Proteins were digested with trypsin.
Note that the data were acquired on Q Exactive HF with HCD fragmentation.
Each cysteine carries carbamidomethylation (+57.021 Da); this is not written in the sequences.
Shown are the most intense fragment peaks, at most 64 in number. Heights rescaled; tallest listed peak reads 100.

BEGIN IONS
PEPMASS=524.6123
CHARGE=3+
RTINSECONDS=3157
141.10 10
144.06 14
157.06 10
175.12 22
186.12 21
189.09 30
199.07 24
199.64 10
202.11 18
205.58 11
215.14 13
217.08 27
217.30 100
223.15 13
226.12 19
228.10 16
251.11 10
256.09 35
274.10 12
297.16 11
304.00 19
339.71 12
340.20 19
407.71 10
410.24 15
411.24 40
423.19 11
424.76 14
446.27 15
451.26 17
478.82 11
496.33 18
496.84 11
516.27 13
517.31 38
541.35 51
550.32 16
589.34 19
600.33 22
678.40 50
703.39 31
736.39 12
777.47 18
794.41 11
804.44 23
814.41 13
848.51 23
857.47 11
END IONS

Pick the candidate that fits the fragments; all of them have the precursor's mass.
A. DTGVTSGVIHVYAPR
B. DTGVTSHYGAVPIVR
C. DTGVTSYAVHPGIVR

Answer C: DTGVTSYAVHPGIVR. Looking at matched b and y ions, we get 4 for A, 4 for B and 10 for C.

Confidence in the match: very high
Assigned peaks:
y1: 175.12
y5: 541.35
y6: 678.40
y6²⁺: 339.71
y7: 777.47
y8: 848.51
y8²⁺: 424.76
y11²⁺: 600.33
b2: 217.08
b3: 274.10
b2-H2O: 199.07
b3-H2O: 256.09
a2: 189.09
TSYA internal: 423.19